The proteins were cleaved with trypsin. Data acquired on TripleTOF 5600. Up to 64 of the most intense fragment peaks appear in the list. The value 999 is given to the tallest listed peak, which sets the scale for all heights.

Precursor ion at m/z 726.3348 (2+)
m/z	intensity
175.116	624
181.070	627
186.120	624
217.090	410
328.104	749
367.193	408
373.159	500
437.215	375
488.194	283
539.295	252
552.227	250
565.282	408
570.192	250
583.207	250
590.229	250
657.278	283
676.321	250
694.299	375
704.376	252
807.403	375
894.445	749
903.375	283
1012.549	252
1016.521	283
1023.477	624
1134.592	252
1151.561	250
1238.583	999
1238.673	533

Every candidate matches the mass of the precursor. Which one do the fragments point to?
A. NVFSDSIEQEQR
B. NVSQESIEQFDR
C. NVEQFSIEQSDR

Choose B, NVSQESIEQFDR.

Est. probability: 0.99
Fragment annotation: 1238.583 (y10), 894.445 (y7), 175.116 (y1), 1023.477 (y8), 565.282 (y4), 437.215 (y3), 807.403 (y6)